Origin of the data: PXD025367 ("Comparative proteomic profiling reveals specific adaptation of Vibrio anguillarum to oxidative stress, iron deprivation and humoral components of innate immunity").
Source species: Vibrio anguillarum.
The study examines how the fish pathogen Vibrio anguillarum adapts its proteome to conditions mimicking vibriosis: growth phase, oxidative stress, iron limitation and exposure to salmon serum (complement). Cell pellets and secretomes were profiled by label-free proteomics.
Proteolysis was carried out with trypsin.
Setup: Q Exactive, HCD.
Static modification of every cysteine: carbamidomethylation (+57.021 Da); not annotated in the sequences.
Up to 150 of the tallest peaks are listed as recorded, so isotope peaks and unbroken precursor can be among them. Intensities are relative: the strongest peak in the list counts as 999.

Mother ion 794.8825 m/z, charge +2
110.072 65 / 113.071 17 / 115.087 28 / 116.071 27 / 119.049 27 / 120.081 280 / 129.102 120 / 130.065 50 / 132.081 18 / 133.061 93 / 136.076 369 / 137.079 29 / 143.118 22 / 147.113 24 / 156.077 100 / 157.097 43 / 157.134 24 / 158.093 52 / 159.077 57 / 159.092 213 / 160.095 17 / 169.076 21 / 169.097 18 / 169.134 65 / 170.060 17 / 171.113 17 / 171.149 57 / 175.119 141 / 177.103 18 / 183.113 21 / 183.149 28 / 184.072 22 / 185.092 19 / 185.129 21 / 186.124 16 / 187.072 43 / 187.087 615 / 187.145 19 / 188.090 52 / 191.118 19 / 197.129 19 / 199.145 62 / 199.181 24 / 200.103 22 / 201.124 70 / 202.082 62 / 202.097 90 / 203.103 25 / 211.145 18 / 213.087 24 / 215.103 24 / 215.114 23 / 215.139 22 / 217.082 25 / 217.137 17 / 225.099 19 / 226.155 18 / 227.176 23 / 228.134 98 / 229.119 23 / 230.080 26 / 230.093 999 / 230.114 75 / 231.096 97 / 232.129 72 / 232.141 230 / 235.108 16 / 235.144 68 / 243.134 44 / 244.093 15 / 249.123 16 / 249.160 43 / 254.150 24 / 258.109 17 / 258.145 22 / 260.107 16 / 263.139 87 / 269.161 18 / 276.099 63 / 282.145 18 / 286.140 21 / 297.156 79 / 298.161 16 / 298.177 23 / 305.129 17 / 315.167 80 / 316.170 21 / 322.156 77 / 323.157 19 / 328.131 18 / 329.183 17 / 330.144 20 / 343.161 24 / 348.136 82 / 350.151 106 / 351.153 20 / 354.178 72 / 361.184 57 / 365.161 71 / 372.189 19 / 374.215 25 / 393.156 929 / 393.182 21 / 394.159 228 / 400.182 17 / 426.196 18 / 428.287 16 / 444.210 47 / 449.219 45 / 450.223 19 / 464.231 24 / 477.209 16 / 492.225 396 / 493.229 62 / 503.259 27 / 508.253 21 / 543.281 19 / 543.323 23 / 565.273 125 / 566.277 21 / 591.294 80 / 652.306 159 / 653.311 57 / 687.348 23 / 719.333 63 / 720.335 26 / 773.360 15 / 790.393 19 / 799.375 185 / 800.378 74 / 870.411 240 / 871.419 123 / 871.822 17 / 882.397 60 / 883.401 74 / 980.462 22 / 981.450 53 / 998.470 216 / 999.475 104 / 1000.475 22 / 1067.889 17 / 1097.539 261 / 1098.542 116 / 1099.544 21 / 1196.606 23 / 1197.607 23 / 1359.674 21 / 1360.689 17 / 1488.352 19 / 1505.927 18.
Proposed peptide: [Carbamyl]-WYVVQAFSGFEGR
How sure: 0.90
Calculated mass: 1587.7470 Da
Mass error: +2.2 ppm
Matched intensity: 64%
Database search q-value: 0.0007
From protein: Transcription termination/antitermination protein NusG (nusG, A0A191W0X6)
Location: 9-21
Species: Vibrio anguillarum
Neutral mass: 1587.750 Da
Fragment assignments:
| m/z | ion |
|---|---|
| 175.12 | y1 |
| 232.14 | y2 |
| 361.18 | y3 |
| 508.25 | y4 |
| 565.27 | y5 |
| 652.31 | y6 |
| 799.38 | y7 |
| 870.41 | y8 |
| 998.47 | y9 |
| 1097.54 | y10 |
| 1196.61 | y11 |
| 1359.67 | y12 |
| 230.09 | b1 |
| 393.16 | b2 |
| 492.23 | b3 |
| 591.29 | b4 |
| 790.39 | b6 |
| 158.09 | y1-NH3 |
| 215.11 | y2-NH3 |
| 980.46 | y9-H2O |
| 981.45 | y9-NH3 |
| 773.36 | b6-NH3 |
| 202.10 | a1 |
| 365.16 | a2 |
| 464.23 | a3 |
| 159.08 | internal EG-CO |
| 171.15 | internal VV-CO |
| 187.07 | internal EG |
| 199.15 | internal VV |
| 200.10 | internal QA |
| 228.13 | internal VQ |
| 235.11 | internal FS |
| 235.14 | internal YV-CO |
| 263.14 | internal YV |
| 120.08 | F immonium |
| 136.08 | Y immonium |
| 159.09 | W immonium |
| 137.08 | Y immonium isotope |
| 160.10 | W immonium isotope |
| 203.10 | a1 isotope |
| 231.10 | b1 isotope |
| 394.16 | b2 isotope |
| 493.23 | b3 isotope |
| 566.28 | y5 isotope |
| 653.31 | y6 isotope |
| 800.38 | y7 isotope |
| 871.42 | y8 isotope |
| 999.48 | y9 isotope |
| 1000.48 | y9 2nd isotope |
| 1098.54 | y10 isotope |
| 1099.54 | y10 2nd isotope |
| 1197.61 | y11 isotope |
| 1360.69 | y12 isotope |